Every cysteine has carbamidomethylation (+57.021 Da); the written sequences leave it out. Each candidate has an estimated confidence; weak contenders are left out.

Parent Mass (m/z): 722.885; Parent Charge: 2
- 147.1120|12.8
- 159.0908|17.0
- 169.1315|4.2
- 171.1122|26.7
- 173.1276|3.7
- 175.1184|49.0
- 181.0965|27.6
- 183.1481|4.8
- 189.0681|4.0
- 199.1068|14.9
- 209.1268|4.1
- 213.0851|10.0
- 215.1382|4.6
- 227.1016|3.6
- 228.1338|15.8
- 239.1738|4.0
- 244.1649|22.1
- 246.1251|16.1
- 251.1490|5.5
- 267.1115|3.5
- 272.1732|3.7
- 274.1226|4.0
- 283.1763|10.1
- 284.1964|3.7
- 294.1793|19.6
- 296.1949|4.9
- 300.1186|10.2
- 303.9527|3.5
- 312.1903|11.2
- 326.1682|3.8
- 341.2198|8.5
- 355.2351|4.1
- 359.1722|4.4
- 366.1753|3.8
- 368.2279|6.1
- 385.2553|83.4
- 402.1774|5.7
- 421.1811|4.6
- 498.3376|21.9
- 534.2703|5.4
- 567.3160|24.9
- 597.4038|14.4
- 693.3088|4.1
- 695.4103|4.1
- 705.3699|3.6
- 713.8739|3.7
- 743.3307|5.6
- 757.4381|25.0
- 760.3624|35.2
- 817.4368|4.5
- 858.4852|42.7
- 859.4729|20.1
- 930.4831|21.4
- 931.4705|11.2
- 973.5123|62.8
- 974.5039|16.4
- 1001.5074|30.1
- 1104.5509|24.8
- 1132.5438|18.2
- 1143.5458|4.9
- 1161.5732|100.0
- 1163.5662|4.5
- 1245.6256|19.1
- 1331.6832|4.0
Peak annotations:
b2 171.1122
y1 175.1184
internal GM 189.0681
internal GIG 228.1338
b3 284.1964
b4 341.2198
internal GIGM 359.1722
y3-NH3 368.2279
y3 385.2553
y4 498.3376
y5 597.4038
precursor-H2O++ 713.8739
y6 757.4381
y7 858.4852
y8 973.5123
y9 1104.5509
y10 1161.5732
y12 1331.6832
Putative IDs: {"LGIGMDTCVIPLR": 0.99}
Modifications: only the fixed ones; Chemical formula: C62H109N17O18S2; Theoretical neutral mass: 1443.7578 Da; Explained intensity: 51%; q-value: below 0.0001; Protein match: Selenide, water dikinase 1 (SEPHS1, P49903); Protein's organism: Homo sapiens; Precursor neutral mass: 1443.755 Da; Stretches of unproven order: P11-L12

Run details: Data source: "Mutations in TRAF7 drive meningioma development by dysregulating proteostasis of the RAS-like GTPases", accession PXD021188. Biological source: Homo sapiens. The study asks how loss of the E3 ubiquitin ligase TRAF7, mutated in meningioma, rewires the proteome of primary meningeal cells. These shotgun proteome runs likely compare TRAF7 knockdown (shTRAF7) with GFP control knockdown (shGFP), in triplicate. Conditions of this sample: material: primary meningeal cells; extract: tryptic digest, total proteome. The digest was prepared with trypsin. Mass spectrometer used: Q Exactive HF.